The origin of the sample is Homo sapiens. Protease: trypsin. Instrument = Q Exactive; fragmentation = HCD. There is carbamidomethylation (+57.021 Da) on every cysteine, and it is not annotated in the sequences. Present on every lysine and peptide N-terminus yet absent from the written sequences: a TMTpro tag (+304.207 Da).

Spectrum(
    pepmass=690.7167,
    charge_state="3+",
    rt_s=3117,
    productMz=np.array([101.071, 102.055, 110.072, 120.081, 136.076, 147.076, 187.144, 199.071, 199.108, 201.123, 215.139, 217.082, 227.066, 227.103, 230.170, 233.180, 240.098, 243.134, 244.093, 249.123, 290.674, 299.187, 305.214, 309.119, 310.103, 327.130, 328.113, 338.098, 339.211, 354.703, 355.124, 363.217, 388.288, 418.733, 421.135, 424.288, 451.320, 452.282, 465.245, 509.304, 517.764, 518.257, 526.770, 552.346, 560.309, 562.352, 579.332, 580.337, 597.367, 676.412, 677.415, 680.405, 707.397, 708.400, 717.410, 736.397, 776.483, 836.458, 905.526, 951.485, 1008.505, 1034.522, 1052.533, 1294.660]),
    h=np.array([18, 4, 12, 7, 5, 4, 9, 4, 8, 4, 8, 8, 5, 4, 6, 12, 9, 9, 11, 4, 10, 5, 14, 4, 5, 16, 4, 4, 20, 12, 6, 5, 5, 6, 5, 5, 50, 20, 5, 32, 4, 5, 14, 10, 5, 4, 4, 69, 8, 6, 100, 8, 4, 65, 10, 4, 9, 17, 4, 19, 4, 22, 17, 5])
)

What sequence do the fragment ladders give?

Precursor m/z = 690.7167, charge = 3+, neutral mass = 2069.128 Da.

y ladder (C-terminus first), start = water + proton (19.018):
y1 451.320: +432.302 = K(+304.21)
y3 677.415: +226.095 = maybe E + P; order not shown
y4 776.483: +99.068 = V
y5 905.526: +129.043 = E
Delta mass, final y ion to intact peptide (MH+): 1164.61 = an unread stretch

Reading the b ions from the N-terminus, with a proton (1.007) as the start:
b1 452.282: +451.275 = F with the terminal +304.21
b2 509.304: +57.022 = G
b3 580.337: +71.033 = A
b4 708.400: +128.063 = Q
b5 836.458: +128.058 = Q
b6 951.485: +115.027 = D
b7 1052.533: +101.048 = T
b9 1294.660: +242.127 = maybe E + L/I; order not shown

Across the two ladders, b 1052.533 to the complement of y 905.526: 113.08 = L/I

That gives FGAQQDTLEV[gap 226.095]K; these steps do not settle the rest. Leu and Ile weigh the same, so both are written L.

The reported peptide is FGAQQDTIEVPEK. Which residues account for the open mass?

226.095 = PE (calculated 226.095)
Whole peptide: calculated 2069.129 Da, measured 2069.128.

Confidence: almost certain
Fragment ions:
101.071: Imm-Q
102.055: Imm-E
120.081: Imm-F
187.144: TI-CO internal
199.071: DT-H2O internal
199.108: PE-CO internal
215.139: TI internal
217.082: DT internal
227.103: PE internal
243.134: IE internal
244.093: QD internal
305.214: whole tag
339.211: y_3++
424.288: a_1
451.320: y_1
452.282: b_1
509.304: b_2
552.346: a_3
562.352: y_2-H2O
580.337: b_3
677.415: y_3
680.405: a_4
708.400: b_4
776.483: y_4
836.458: b_5
905.526: y_5
951.485: b_6
1034.522: b_7-H2O
1052.533: b_7
1294.660: b_9